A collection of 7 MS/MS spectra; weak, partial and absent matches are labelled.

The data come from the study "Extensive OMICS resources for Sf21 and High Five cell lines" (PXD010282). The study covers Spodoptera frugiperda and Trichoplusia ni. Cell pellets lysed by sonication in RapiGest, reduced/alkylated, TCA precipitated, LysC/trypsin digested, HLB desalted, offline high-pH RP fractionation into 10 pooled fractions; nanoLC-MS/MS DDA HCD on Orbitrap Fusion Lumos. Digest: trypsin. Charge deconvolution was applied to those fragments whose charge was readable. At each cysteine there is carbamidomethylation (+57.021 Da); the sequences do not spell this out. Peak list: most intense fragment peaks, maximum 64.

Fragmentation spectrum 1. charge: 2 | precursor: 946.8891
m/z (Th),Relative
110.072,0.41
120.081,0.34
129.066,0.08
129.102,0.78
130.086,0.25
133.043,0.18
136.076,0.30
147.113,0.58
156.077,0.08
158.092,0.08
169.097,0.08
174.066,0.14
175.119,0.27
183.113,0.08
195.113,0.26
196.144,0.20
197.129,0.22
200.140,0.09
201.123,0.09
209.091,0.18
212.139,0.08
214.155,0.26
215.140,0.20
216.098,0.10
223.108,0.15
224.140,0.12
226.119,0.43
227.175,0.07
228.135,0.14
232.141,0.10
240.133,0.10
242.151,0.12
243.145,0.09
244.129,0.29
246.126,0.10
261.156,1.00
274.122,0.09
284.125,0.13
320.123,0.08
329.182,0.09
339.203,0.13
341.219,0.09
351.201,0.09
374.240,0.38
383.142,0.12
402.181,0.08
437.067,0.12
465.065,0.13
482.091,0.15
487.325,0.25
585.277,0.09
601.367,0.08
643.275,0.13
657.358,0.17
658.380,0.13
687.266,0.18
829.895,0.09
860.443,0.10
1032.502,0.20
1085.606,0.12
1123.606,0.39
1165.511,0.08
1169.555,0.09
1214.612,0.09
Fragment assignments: -
Possible sequences: no peptide assigned

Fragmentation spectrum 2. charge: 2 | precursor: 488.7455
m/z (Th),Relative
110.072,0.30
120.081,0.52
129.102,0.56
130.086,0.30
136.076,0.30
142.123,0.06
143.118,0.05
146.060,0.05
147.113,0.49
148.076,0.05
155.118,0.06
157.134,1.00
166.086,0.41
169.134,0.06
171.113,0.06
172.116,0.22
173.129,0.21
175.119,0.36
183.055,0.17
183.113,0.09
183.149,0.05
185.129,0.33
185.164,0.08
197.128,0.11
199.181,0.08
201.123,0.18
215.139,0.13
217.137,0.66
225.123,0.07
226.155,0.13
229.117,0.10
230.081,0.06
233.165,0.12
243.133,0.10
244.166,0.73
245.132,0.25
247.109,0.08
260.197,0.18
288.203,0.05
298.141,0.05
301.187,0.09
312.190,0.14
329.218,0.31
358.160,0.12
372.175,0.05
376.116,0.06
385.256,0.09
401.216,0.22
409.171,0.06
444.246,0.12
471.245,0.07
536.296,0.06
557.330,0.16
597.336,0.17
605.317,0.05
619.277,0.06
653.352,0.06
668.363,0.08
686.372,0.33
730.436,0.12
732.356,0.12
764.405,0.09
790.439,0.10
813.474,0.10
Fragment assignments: y1 +K at 147.113, y2 +P at 244.166, y5 +MED at 619.277, y6 +L at 732.356, b2 +ML at 245.132, y1-H2O at 129.102, y1-NH3 at 130.086, y2-H2O at 226.155, b4-H2O at 471.245, a2 at 217.137, internal-MED at 376.116
Possible sequences:
- MLLMEDPK (confidence 0.60)

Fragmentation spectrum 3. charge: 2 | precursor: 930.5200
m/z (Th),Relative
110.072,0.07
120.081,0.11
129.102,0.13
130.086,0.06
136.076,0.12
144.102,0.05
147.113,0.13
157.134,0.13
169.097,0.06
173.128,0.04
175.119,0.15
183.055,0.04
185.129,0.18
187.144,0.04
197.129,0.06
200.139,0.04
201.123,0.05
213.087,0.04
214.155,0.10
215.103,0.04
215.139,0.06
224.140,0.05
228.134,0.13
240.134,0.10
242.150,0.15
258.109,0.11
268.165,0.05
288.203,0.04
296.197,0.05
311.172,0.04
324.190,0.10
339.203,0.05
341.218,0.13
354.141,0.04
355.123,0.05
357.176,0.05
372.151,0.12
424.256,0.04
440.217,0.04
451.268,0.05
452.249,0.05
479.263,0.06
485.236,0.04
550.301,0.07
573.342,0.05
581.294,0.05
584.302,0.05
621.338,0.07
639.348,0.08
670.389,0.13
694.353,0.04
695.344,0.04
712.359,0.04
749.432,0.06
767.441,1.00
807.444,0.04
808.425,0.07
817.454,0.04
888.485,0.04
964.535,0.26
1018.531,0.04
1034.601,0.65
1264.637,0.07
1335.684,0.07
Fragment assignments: -
Possible sequences: no peptide assigned

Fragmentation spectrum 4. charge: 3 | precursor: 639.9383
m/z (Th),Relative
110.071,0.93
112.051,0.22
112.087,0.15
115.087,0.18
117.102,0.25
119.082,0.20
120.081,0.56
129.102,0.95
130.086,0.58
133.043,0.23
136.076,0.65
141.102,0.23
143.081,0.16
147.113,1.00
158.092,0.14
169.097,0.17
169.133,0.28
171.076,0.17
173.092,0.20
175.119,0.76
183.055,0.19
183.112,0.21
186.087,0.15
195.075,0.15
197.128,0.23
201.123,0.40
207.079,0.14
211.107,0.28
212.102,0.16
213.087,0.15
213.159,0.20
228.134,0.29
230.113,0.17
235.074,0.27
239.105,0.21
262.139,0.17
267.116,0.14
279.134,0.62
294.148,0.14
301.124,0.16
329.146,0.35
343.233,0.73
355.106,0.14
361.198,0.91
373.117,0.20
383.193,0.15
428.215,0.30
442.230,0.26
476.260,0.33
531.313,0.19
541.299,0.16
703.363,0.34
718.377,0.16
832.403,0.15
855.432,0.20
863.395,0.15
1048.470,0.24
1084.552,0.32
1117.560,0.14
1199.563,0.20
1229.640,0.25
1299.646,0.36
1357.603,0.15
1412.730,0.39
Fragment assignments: -
Possible sequences: unidentified

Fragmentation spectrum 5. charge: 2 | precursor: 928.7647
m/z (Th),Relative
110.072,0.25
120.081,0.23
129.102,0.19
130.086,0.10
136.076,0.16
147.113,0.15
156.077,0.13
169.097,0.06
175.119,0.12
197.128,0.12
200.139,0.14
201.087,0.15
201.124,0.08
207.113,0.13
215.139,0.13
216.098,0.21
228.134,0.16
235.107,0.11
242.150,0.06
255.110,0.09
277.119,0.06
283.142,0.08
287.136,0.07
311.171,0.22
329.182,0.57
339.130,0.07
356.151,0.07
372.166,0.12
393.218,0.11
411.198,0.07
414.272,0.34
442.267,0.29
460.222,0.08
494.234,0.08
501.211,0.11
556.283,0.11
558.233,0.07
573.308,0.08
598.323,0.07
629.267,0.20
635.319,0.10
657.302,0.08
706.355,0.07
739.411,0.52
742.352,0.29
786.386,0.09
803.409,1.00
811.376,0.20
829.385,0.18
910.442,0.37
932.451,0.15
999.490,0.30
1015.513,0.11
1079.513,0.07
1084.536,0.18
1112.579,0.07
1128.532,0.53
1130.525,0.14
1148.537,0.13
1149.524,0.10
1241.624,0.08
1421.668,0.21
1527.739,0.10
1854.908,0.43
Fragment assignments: -
Possible sequences: unidentified

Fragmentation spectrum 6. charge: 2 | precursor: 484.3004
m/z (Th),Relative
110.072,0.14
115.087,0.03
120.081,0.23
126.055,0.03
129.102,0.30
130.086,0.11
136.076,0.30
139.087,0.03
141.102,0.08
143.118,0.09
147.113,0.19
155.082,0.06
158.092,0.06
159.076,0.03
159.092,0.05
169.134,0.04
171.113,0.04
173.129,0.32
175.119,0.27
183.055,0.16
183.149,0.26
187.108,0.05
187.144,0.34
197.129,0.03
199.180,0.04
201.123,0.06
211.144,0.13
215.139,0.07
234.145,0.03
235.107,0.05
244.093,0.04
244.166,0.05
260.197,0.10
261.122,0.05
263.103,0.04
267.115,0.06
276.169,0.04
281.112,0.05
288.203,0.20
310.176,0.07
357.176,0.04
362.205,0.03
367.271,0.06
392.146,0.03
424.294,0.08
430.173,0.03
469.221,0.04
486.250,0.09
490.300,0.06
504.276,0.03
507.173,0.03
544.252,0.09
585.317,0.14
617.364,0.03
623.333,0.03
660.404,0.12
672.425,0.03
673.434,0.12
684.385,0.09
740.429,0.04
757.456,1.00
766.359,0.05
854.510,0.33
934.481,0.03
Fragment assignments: y1 +R at 175.119, y2 +T at 276.169, y4 +TL at 490.300, y6 +GI at 660.404, y7 +P at 757.456, y8 +P at 854.510, b2 +LP at 211.144, y1-NH3 at 158.092, y7-NH3 at 740.429, a2 at 183.149
Possible sequences:
- LPPGITLTR (confidence 0.90)
Mass error: +0.0 ppm
Intensity explained: 33%

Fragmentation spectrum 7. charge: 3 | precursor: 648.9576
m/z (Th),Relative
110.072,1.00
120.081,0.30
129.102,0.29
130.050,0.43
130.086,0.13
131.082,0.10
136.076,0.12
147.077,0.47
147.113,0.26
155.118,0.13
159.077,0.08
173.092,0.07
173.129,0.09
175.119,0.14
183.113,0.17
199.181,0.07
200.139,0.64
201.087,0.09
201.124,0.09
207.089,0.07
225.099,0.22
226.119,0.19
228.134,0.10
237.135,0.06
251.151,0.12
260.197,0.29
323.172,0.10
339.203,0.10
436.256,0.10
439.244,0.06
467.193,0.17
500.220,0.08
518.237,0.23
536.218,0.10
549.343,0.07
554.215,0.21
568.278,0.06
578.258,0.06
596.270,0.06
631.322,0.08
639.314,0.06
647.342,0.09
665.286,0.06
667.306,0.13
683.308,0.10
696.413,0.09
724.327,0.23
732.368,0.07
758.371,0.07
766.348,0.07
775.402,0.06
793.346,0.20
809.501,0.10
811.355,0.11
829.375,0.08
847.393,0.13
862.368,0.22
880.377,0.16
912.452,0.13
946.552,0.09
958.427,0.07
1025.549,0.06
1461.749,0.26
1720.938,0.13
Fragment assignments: -
Possible sequences: unidentified